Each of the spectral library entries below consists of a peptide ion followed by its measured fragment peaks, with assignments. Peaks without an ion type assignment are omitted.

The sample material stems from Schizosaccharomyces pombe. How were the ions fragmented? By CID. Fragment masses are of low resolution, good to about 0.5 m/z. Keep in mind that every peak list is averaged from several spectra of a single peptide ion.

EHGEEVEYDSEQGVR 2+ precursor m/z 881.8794
331.40 -> 8 (y3)
435.30 -> 17 (b4-H2O)
441.20 -> 5 (y4-H2O)
459.30 -> 17 (y4)
565.20 -> 10 (b5-NH3)
588.40 -> 11 (y5)
663.20 -> 63 (b6-H2O)
664.20 -> 9 (b6-H2O isotope)
675.40 -> 65 (y6)
676.50 -> 10 (y6 isotope)
681.40 -> 15 (b6)
790.40 -> 47 (y7)
792.20 -> 67 (b7-H2O)
810.20 -> 20 (b7)
811.20 -> 4 (b7 isotope)
817.40 -> 21 (y14++)
872.90 -> 60 (precursor-H2O++)
953.50 -> 83 (y8)
954.50 -> 23 (y8 isotope)
955.30 -> 32 (b8-H2O)
973.40 -> 12 (b8)
1064.40 -> 6 (y9-H2O)
1070.20 -> 48 (b9-H2O)
1071.30 -> 15 (b9-H2O isotope)
1082.40 -> 100 (y9)
1083.60 -> 26 (y9 isotope)
1088.30 -> 17 (b9)
1181.70 -> 41 (y10)
1182.60 -> 19 (y10 isotope)
1292.70 -> 6 (y11-H2O)
1310.40 -> 21 (y11)
1311.50 -> 7 (y11 isotope)
1415.50 -> 9 (b12-NH3)
1439.50 -> 11 (y12)
1471.50 -> 7 (b13-H2O)
1496.50 -> 39 (y13)
1497.40 -> 21 (y13 isotope)
1570.60 -> 42 (b14-H2O)
1571.70 -> 24 (b14-H2O isotope)
1588.70 -> 8 (b14)
Reliability: confident, 99%